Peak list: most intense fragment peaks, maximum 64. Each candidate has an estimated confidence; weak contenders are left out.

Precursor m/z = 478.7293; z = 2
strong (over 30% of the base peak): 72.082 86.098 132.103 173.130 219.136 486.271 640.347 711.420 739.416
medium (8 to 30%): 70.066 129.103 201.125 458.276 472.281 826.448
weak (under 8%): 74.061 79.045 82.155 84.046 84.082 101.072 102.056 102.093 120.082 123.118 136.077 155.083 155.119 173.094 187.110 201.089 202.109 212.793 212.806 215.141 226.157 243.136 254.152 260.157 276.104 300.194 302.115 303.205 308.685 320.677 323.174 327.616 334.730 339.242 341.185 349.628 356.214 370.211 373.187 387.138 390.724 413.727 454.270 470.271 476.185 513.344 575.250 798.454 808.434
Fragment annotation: 72.082: imm V | 84.046: imm E-H2O | 86.098: imm L/I | 102.056: imm E | 132.103: y1 | 136.077: imm Y | 173.094: a2 | 187.110: int. VS | 201.089: b2 | 201.125: y2-H2O | 219.136: y2 | 276.104: int. M[+15.9949]GA | 300.194: y3-H2O | 387.138: b4-H2O | 476.185: b5 | 575.250: b6-CH4SO
Putative IDs:
1. AEM[+15.9949]GAYVSL	0.99
Precursor error: +12.5 ppm
Protein: Eukaryotic translation initiation factor 2 subunit 1 (EIF2S1, P05198)
Residues whose order the peaks leave open: A1-E2, M3-A5, Y6-V7
Likely interfering peptide: RESIPGVSL/2 at m/z 479.28, with 373.187: b3 | 472.281: y5 | 486.271: b4 | 640.347: b6 | 739.416: b7 | 826.448: b8

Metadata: Biological source: Homo sapiens. Sample details: strain: HAP1; material: cultured cells; extract: HLA class I immunopeptides (W6/32 immunoprecipitation). Note that the peptides were measured with no protease digestion. The spectra come from Q Exactive HF, and fragmentation was by HCD.